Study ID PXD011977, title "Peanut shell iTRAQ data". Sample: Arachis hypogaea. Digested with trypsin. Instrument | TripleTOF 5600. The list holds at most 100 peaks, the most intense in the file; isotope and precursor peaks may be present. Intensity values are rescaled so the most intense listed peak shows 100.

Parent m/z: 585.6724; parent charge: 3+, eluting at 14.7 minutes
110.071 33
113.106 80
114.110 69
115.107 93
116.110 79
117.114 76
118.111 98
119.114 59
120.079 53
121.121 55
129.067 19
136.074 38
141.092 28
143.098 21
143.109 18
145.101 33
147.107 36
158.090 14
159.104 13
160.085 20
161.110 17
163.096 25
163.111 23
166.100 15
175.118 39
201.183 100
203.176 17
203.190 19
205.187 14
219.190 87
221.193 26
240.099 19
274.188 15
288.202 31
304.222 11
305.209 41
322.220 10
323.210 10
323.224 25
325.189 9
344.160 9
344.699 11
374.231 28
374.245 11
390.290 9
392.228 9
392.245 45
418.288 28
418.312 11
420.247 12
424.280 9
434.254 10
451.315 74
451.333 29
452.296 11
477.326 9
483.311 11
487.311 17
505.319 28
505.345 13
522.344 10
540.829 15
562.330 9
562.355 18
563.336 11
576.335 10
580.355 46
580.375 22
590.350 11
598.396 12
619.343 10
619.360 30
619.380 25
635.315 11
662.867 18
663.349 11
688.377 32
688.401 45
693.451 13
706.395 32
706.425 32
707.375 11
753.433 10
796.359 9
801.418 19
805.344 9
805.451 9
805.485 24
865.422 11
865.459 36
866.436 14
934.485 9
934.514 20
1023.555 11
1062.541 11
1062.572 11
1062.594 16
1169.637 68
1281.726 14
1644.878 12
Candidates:
1. [iTRAQ8plex]-SINSVEQIEK[iTRAQ8plex] 99%
Monoisotopic mass: 1754.0035 Da
Matched intensity: 39%
Neutral mass: 1753.995 Da
Order not shown by the fragments: none
Assigned peaks: reporter (113.106), reporter (114.110), reporter (115.107), reporter (116.110), reporter (117.114), reporter (118.111), reporter (119.114), reporter (121.121), b1+ (392.245), y1+ (451.315), a2+ (477.326), b2-H2O+ (487.311), b2+ (505.319), y2-H2O+ (562.355), y2-NH3+ (563.336), y2+ (580.355), b3+ (619.380), b4-H2O+ (688.401), y3+ (693.451), b4+ (706.395), b5+ (805.485), b6+ (934.514), b7+ (1062.572)